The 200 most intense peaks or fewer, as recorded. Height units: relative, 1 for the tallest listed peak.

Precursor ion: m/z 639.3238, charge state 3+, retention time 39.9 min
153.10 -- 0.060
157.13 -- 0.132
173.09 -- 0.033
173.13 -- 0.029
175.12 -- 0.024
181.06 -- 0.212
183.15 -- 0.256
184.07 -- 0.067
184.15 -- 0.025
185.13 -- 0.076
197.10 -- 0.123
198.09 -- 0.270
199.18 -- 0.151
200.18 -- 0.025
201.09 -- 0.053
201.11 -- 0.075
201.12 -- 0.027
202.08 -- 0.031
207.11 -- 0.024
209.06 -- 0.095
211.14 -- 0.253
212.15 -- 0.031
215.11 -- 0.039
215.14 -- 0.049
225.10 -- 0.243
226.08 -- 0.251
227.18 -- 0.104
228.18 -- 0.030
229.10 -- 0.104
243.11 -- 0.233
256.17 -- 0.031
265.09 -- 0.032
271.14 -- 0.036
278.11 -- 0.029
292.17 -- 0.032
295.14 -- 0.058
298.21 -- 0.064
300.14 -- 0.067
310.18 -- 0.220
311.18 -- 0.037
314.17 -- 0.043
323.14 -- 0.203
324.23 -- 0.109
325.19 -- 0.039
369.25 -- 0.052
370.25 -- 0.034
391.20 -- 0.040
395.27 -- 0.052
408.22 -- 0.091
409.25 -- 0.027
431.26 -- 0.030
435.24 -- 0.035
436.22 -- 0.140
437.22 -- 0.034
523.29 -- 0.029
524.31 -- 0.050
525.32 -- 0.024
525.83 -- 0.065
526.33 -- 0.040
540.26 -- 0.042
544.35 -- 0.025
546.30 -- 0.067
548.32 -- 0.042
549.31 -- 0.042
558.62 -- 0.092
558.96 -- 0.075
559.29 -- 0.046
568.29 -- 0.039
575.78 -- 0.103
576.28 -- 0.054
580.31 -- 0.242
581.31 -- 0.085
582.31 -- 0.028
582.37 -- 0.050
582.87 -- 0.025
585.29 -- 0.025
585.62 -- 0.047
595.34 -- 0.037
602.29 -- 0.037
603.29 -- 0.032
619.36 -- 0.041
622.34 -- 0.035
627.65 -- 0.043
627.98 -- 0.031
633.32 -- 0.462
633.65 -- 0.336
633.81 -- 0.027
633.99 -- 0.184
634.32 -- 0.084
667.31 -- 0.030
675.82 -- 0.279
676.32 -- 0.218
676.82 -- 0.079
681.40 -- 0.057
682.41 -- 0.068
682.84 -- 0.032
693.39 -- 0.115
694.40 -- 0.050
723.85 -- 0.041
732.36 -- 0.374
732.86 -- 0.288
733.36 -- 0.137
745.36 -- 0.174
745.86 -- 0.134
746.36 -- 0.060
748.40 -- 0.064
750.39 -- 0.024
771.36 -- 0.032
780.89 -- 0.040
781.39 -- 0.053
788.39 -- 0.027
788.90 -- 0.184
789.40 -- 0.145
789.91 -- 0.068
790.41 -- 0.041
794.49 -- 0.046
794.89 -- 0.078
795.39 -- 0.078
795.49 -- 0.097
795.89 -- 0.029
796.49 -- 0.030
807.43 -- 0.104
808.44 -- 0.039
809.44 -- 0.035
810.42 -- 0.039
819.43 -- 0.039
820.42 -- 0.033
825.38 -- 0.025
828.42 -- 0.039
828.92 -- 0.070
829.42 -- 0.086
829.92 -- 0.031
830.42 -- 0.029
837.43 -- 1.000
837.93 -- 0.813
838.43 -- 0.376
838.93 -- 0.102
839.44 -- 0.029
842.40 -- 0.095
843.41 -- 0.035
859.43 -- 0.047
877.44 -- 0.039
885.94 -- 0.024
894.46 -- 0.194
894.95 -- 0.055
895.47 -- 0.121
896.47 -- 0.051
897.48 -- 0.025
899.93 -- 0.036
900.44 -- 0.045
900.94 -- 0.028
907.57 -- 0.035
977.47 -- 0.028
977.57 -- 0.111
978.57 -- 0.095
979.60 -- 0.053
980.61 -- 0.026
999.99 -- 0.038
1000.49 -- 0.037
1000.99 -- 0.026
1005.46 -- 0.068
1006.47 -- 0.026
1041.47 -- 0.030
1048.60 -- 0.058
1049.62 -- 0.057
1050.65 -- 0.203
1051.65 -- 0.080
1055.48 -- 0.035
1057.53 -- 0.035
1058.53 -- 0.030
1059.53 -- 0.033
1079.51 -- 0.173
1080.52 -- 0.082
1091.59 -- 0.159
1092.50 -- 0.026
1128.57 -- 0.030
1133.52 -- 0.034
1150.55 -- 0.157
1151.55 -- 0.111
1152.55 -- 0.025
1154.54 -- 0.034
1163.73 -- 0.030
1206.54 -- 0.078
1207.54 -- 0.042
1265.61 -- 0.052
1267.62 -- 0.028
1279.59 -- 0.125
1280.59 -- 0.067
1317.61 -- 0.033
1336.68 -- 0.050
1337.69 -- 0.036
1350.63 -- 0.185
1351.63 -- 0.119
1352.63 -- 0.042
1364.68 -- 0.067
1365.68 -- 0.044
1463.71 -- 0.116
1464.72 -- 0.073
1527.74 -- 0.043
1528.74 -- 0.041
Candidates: unknown
Measured neutral mass: 1914.950 Da

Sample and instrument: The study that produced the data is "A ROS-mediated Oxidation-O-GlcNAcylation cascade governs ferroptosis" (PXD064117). The biological source of the sample is Homo sapiens. FOXK2 immunoprecipitates digested by S-Trap with trypsin/LysC; OGT gel bands in-gel trypsin digested, C8 ZipTip cleanup. nanoAcquity UPLC C18 nanoLC on Orbitrap Fusion Lumos; HCD-product-dependent EThcD for FOXK2, HCD for OGT. Sample details: material: gel band of OGT protein; extract: SDS-PAGE in-gel trypsin digest. Digestion: trypsin. Mass spectrometer: Orbitrap Fusion Lumos. Fragmentation method: HCD.